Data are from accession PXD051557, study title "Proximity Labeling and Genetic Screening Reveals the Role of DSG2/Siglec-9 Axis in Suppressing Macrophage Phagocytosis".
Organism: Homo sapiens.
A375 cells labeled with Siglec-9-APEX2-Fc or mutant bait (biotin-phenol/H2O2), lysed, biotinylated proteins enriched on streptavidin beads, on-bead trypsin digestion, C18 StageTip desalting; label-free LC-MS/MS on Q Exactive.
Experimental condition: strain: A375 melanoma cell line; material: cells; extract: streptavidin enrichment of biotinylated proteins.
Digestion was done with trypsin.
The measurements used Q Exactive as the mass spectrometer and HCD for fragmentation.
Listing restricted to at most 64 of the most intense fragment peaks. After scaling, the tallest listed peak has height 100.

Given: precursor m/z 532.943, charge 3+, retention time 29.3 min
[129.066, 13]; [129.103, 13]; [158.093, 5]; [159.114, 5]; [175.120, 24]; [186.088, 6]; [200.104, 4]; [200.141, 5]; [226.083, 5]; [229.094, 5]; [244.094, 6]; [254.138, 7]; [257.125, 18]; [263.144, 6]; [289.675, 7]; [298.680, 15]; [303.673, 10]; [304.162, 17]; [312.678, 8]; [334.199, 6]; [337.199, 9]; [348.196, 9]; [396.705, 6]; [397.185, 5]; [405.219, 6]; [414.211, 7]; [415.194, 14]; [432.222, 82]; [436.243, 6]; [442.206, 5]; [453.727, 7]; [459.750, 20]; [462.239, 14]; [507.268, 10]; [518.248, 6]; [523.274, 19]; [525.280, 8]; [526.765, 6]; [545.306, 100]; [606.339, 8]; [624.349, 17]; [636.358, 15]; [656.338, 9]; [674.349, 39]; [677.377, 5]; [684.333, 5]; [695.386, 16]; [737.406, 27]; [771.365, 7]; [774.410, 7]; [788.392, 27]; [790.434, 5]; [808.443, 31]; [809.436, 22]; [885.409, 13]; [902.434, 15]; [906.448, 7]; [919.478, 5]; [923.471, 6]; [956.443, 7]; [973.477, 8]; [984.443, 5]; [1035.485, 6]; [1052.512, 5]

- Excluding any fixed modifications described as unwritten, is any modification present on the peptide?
  Negative.

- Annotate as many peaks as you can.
  175.12  y1 +R
304.16  y2 +E
432.22  y3 +Q
545.31  y4 +I
674.35  y5 +E
788.39  y6 +N
902.43  y7 +N
973.48  y8 +A
200.14  b2 +KA
337.20  b3 +H
525.28  b5 +TS
263.14  b5²⁺
624.35  b6 +V
312.68  b6²⁺
695.39  b7 +A
348.20  b7²⁺
809.44  b8 +N
405.22  b8²⁺
923.47  b9 +N
462.24  b9²⁺
1052.51  b10 +E
526.77  b10²⁺
158.09  y1-NH3
414.21  y3-H2O
415.19  y3-NH3
656.34  y5-H2O
771.37  y6-NH3
885.41  y7-NH3
956.44  y8-NH3
507.27  b5-H2O
254.14  b5-H2O²⁺
606.34  b6-H2O
303.67  b6-H2O²⁺
677.38  b7-H2O
396.71  b8-NH3²⁺
906.45  b9-NH3
453.73  b9-NH3²⁺
1035.49  b10-NH3
518.25  b10-NH3²⁺
186.09  internal-AN
226.08  internal-NE-H2O
229.09  internal-NN
244.09  internal-NE
397.19  internal-AHTS

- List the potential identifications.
  - KAHTSVANNEIQER (0.99)

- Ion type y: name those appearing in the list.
  y1, y2, y3, y4, y5, y6, y7 and y8.

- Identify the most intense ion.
  The ion y4 accounts for m/z 545.306: the last 4 residues (IQER), charge 1+.